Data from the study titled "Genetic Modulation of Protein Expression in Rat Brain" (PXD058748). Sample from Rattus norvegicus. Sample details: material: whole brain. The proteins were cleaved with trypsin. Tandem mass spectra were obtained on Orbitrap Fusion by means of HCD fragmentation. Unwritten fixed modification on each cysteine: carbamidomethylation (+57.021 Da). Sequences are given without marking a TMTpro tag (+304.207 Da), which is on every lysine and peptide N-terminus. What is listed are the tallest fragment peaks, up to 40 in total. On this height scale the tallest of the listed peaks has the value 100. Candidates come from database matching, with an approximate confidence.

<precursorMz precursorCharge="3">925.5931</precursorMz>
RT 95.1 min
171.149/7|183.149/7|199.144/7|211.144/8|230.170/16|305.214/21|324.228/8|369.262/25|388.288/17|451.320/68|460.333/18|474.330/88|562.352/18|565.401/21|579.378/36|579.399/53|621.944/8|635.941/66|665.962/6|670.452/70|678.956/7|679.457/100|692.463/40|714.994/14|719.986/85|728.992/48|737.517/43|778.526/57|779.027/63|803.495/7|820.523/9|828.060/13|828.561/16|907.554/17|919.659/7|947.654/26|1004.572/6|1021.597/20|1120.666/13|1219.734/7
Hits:
1. KPIPLLSVVVVNSQLQK [99%]
Elemental formula: C110[13C]21H227N25[15N]6O32
Calculated mass: 2773.7615 Da
Mass error: -1.5 ppm
Matched intensity: 91%
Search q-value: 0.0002
Protein match: Acyl-coenzyme A thioesterase THEM4 (Them4, Q566R0)
Position in protein: 176-192
Taxon: Rattus norvegicus
Neutral mass: 2773.757 Da
Residues the ladder does not order: P2-I3, P4-L5
Identified fragments:
171.149/7 [int. VV-CO]|183.149/7 [int. PI-CO]|199.144/7 [int. VV]|211.144/8 [int. PI]|230.170/16 [?]|305.214/21 [tag ion]|324.228/8 [int. IPL]|369.262/25 [b1++]|388.288/17 [?]|451.320/68 [y1+]|460.333/18 [?]|474.330/88 [b3++]|562.352/18 [y2-NH3+]|565.401/21 [?]|579.378/36 [y2+]|579.399/53 [b5++]|621.944/8 [?]|635.941/66 [b6++]|665.962/6 [?]|670.452/70 [b7-H2O++]|678.956/7 [?]|679.457/100 [b7++]|692.463/40 [y3+]|714.994/14 [?]|719.986/85 [b8-H2O++]|728.992/48 [b8++]|737.517/43 [b1+]|778.526/57 [b9++]|779.027/63 [b9++ M+1]|803.495/7 [y4-NH3+]|820.523/9 [y4+]|828.060/13 [b10++]|828.561/16 [b10++ M+1]|907.554/17 [y5+]|919.659/7 [a3+]|947.654/26 [b3+]|1004.572/6 [y6-NH3+]|1021.597/20 [y6+]|1120.666/13 [y7+]|1219.734/7 [y8+]